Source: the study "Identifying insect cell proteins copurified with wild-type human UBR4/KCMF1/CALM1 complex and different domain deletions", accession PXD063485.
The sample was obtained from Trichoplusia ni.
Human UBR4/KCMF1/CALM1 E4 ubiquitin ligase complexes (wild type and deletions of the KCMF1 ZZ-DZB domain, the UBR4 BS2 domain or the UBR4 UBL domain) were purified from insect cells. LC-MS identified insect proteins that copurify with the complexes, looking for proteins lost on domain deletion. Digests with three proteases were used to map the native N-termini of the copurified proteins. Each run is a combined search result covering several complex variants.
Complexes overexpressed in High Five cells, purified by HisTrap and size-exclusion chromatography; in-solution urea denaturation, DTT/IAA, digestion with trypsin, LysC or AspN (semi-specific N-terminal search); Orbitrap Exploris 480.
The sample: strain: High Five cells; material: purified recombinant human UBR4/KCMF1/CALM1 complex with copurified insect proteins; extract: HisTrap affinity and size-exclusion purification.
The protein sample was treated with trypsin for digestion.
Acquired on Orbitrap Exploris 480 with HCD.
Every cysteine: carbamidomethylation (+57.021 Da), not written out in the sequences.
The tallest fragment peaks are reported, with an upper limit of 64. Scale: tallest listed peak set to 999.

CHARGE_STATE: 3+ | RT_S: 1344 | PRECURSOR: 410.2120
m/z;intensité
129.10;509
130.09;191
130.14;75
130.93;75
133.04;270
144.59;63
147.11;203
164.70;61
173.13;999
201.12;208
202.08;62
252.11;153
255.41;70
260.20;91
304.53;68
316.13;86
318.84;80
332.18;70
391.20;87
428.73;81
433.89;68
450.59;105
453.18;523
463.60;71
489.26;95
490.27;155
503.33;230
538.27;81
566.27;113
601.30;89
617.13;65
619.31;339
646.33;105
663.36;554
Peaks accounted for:
147.11 → y(1) +K
260.20 → y(2) +L
503.33 → y(4) +SR
663.36 → y(5) +C
332.18 → y(5) 2+
489.26 → y(9) 2+
252.11 → b(2) +HN
453.18 → b(5) +SGG
566.27 → b(6) +L
129.10 → y(1)-H2O
130.09 → y(1)-NH3
646.33 → y(5)-NH3
538.27 → a(6)
202.08 → int(SGG)
316.13 → int(NSGG)
133.04 → C(cam) immonium
Possible sequences: {"HNSGGLCSRLK": "very high, 99%"}
Mods: only the fixed ones
Calculated mass: 1227.6142 Da
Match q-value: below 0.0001
From protein: Tyrosine-protein kinase (LOC113508413, A0A7E5X4A6)
Organism: Trichoplusia ni
Residues the ladder does not order: H1-N2, S3-G5, S8-R9